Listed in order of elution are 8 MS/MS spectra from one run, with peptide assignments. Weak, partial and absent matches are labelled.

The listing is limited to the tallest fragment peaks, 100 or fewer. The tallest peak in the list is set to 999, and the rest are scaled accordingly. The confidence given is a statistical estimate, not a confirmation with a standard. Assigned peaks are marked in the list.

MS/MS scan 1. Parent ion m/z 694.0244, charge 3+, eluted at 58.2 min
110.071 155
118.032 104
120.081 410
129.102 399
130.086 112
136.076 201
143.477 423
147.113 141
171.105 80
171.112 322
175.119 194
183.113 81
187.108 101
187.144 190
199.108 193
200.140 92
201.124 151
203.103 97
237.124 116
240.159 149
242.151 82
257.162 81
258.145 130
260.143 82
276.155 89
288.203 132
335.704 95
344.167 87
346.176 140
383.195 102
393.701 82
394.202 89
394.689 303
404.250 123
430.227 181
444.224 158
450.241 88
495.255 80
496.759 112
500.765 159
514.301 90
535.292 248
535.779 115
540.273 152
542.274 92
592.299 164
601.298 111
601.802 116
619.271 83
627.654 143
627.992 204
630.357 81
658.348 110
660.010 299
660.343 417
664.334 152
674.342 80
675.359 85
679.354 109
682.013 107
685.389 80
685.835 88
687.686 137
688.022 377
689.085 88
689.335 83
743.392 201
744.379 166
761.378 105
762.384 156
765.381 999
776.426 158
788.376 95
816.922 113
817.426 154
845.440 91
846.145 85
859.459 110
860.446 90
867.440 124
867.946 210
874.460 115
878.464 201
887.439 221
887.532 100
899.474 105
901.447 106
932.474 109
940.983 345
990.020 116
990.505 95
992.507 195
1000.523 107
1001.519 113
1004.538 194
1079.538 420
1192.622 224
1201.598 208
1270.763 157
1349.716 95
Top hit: unknown

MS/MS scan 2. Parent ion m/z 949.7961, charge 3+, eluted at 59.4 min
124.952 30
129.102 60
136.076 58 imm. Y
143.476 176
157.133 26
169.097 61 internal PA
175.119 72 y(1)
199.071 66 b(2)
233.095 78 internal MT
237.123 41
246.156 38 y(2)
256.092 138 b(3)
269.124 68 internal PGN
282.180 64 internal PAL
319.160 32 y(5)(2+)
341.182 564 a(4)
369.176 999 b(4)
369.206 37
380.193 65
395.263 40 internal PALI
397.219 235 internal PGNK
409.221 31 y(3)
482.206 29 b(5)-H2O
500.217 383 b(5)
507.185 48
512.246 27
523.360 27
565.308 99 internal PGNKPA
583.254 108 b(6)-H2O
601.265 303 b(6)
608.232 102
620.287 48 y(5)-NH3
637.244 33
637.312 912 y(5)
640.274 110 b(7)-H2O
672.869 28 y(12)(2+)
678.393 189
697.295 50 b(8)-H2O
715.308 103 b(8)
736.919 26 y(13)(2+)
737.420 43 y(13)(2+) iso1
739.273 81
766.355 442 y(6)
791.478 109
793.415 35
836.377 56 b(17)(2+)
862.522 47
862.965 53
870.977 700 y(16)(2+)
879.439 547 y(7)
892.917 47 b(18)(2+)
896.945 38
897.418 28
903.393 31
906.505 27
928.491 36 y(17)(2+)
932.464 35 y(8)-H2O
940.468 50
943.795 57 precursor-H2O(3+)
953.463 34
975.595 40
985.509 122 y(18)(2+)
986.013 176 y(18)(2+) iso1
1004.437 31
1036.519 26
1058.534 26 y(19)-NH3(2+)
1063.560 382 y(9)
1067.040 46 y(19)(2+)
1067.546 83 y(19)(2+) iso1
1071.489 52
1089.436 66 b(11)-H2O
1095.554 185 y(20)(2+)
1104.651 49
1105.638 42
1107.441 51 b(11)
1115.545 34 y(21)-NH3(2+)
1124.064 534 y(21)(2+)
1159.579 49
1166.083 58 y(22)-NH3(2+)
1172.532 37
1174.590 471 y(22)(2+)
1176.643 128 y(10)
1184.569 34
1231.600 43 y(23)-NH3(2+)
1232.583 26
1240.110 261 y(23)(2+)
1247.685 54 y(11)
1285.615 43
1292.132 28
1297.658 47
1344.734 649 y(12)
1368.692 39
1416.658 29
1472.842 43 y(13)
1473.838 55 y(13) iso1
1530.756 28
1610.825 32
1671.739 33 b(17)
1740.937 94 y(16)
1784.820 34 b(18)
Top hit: TN(-nh3)GIMTGGYNDPGNKPALIALEPMYAR - 75%; something else - 25%

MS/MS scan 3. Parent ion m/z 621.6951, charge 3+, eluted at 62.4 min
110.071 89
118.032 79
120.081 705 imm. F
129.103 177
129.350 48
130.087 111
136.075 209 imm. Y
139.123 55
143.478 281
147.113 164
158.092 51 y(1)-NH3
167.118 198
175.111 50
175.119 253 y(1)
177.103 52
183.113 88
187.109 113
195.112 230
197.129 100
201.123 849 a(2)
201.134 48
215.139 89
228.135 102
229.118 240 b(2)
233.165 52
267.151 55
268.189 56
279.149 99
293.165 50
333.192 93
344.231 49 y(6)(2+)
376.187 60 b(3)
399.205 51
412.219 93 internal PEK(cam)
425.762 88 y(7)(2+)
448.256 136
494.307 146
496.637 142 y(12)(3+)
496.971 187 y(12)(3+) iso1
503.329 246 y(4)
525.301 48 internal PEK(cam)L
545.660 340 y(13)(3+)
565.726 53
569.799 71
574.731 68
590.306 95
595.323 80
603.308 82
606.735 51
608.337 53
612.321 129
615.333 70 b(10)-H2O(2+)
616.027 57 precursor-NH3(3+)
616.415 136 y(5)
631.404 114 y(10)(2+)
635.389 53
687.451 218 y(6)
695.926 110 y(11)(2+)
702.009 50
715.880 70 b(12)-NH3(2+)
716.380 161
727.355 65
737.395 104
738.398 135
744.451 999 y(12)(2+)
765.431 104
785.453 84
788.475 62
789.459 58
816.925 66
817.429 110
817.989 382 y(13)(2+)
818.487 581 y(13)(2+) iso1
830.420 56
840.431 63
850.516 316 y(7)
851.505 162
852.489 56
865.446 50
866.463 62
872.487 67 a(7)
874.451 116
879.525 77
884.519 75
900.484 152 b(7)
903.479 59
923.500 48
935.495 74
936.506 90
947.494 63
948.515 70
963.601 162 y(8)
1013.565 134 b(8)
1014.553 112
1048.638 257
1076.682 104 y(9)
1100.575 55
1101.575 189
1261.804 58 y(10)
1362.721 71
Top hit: DIFPEK(cam)LIYALSIKR - 90%
Elemental formula: C88H143N21O23
Precursor error: -1.7 ppm
Explained intensity: 53%

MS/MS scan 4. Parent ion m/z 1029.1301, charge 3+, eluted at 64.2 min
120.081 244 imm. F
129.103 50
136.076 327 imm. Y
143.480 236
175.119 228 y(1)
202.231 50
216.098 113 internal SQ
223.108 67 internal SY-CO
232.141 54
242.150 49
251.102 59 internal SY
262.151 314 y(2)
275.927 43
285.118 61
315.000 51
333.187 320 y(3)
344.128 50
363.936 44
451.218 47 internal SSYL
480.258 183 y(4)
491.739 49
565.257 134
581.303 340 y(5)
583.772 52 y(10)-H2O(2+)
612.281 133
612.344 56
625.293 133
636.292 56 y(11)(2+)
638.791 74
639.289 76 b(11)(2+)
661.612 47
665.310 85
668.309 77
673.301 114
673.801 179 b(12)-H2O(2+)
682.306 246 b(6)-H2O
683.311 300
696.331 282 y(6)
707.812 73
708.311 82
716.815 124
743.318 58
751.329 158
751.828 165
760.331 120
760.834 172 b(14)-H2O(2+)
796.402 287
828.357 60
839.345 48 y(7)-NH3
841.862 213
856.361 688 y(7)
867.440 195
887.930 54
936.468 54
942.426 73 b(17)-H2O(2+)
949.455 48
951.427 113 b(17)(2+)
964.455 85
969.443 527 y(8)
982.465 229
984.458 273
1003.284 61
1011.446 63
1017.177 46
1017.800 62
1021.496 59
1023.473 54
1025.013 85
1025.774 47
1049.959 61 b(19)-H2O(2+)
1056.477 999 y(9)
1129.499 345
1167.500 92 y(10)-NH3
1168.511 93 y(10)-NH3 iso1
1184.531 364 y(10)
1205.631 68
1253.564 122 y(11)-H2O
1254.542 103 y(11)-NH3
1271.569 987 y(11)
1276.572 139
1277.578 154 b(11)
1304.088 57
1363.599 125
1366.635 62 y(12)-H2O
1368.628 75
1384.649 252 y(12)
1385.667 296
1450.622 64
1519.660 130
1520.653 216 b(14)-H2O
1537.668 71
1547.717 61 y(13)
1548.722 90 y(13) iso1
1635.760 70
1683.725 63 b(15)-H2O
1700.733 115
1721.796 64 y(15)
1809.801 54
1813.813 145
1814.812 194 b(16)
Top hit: (carb)-M(ox)STLHALADMFSSSYLSQSLC(cam)DTFASR - 30%; (carb)-MSTLHALADM(ox)FSSSYLSQSLC(cam)DTFASR - 20%; something else - 50%

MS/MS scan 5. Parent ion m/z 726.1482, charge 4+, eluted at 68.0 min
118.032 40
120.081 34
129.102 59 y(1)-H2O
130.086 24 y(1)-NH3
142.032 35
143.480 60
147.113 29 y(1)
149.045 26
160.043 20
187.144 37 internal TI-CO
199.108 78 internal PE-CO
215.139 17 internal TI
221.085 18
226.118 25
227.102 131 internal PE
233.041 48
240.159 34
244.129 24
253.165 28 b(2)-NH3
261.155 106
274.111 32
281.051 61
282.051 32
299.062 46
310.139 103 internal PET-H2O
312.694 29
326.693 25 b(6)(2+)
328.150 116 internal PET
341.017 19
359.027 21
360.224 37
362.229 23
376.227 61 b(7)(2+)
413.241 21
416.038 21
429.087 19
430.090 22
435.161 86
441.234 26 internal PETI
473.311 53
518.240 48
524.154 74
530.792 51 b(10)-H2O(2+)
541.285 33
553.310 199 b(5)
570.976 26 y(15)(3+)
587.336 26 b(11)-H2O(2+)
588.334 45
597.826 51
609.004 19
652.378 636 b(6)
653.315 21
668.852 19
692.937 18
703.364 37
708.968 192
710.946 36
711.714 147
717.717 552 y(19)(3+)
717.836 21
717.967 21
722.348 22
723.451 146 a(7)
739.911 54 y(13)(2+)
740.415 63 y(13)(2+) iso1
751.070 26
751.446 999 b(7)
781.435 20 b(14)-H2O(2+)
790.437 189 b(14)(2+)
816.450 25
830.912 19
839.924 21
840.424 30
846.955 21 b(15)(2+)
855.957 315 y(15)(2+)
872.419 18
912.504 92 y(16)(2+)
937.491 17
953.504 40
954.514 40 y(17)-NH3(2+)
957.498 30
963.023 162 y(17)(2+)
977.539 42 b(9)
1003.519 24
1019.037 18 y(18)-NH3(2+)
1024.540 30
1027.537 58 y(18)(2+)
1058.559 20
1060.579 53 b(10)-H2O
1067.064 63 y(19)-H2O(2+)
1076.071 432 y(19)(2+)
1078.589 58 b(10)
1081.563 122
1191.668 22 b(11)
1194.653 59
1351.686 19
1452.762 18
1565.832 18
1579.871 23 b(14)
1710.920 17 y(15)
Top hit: IRPADVVPETIMTK(fo)IGAHIDDIVNKK - 30%; something else - 70%

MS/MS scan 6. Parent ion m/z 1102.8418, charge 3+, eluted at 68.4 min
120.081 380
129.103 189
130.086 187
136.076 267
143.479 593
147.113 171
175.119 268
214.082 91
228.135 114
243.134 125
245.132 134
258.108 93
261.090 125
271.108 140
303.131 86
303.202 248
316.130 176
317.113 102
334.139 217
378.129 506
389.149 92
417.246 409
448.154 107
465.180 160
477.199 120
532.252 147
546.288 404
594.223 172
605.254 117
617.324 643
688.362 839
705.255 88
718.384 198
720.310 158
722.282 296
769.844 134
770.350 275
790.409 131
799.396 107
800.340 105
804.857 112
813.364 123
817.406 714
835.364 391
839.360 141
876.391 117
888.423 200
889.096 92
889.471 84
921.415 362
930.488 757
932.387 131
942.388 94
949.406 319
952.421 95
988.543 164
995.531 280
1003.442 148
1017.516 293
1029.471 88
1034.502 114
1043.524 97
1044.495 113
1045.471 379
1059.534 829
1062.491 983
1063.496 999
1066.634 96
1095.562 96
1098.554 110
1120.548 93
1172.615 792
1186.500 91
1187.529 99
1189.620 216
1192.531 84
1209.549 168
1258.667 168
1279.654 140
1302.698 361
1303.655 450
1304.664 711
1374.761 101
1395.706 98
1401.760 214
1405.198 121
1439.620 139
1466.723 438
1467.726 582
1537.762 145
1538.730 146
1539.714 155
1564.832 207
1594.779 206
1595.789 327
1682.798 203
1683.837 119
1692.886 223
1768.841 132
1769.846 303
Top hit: unassigned

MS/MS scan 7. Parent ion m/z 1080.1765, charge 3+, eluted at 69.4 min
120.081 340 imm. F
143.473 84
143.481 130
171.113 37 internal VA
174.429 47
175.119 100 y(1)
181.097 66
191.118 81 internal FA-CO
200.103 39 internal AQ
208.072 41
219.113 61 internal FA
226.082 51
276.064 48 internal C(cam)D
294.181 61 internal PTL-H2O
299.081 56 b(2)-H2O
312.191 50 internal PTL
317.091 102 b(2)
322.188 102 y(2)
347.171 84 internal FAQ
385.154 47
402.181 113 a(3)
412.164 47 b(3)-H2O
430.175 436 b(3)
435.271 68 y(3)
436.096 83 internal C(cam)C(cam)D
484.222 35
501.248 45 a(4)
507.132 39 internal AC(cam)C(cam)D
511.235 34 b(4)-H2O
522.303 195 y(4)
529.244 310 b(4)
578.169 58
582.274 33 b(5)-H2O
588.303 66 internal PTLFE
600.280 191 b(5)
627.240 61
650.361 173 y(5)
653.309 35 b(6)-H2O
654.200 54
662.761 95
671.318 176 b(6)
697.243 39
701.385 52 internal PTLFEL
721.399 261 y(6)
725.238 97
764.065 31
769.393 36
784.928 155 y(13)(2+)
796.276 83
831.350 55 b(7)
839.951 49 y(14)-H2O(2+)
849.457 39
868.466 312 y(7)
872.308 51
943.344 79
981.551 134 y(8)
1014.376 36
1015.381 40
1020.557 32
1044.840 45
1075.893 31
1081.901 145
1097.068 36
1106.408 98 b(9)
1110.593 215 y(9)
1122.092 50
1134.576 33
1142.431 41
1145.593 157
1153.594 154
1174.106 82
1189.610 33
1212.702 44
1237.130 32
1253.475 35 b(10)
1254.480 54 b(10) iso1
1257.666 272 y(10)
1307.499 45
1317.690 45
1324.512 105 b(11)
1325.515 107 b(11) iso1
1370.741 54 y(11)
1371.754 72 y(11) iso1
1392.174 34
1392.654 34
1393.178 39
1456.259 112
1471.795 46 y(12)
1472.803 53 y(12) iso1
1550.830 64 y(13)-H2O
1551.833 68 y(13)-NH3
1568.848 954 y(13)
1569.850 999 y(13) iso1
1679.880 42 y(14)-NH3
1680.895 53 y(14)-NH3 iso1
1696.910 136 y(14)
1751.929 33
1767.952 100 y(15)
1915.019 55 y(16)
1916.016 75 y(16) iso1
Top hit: (ac)-C(cam)NLVAAC(cam)C(cam)DFAFAQPTLFELFAQSLFR - 85%; something else - 15%
Elemental formula: C147H216N36O41S3
Precursor error: -0.3 ppm
Explained intensity: 75%

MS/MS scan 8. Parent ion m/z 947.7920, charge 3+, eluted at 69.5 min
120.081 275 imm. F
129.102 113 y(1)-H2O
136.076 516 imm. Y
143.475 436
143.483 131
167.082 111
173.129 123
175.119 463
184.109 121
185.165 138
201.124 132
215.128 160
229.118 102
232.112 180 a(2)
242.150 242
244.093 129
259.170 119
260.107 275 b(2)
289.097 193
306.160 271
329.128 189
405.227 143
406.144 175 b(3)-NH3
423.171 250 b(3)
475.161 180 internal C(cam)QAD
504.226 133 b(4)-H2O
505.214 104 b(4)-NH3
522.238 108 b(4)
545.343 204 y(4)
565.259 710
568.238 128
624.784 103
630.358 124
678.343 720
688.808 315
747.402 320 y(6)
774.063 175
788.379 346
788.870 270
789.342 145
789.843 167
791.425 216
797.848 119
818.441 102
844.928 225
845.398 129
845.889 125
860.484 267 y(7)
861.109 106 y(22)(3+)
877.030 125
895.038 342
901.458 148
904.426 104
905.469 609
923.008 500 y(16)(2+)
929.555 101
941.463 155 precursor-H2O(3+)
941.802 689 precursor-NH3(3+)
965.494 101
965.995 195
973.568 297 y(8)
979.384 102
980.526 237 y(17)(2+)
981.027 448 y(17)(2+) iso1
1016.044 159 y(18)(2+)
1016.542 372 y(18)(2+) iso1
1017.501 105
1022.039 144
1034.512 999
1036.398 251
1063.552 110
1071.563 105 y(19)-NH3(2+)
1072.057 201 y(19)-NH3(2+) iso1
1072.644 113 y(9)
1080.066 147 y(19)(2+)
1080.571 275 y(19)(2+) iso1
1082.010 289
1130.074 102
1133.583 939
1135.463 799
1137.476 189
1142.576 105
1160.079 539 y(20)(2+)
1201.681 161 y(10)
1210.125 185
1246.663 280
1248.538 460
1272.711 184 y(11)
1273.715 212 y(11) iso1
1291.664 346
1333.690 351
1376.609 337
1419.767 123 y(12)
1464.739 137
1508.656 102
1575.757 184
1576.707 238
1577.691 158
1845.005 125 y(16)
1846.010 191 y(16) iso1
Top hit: QMYVC(cam)QADPINTFAEVLISDLREK via the M+1 peak - 45%; QMYVC(cam)Q(deam)ADPINTFAEVLISDLREK - 40%; something else - 15%

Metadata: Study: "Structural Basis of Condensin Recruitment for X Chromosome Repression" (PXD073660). Taxonomy: Caenorhabditis elegans. The study asks how the C. elegans dosage compensation condensin IDC is recruited to the X chromosomes and identifies SDC-3 as an adaptor binding the DPY-27 elbow. Purified recombinant condensin IDC subcomplexes and SDC-3 fragments were cross-linked with BS3 and analysed by cross-linking mass spectrometry to support cryo-EM structural modelling. The sample: treatment: BS3 cross-linking; dose: 0.5 mM BS3; extract: in-gel trypsin digest of cross-linked bands. Digest: trypsin. What were the spectra measured on? Orbitrap Ascend.